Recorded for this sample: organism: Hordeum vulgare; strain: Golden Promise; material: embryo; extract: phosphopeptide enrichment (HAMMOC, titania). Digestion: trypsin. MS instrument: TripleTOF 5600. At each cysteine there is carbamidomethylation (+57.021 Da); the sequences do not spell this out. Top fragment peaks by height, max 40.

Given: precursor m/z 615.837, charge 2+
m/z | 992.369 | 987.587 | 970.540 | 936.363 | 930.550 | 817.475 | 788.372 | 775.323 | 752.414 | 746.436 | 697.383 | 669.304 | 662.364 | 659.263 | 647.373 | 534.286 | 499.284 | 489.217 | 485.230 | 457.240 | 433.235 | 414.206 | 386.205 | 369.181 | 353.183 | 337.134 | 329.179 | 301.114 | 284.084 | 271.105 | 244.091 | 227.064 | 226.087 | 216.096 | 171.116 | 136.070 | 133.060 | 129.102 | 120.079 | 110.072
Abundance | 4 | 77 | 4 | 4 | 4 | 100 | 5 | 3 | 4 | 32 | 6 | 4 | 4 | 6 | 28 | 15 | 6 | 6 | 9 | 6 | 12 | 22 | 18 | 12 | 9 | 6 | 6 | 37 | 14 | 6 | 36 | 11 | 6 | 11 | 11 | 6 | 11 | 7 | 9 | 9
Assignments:
433.235 y4
534.286 y5 +T
647.373 y6 +L
746.436 y7 +V
817.475 y8 +A
930.550 y9 +I
987.587 y10 +G
244.091 b2 +DQ
301.114 b3 +G
414.206 b4 +I
485.230 b5 +A
697.383 b7 +VL
129.102 y1-H2O
970.540 y10-NH3
227.064 b2-NH3
284.084 b3-NH3
216.096 a2
457.240 a5
329.179 int(LTN)
Match: DQGIAVLTNATK (prob. 0.99)
Elemental formula: C52H91N15O19 | Theoretical neutral mass: 1229.6616 Da | Backbone bonds with an ion: 7 of 11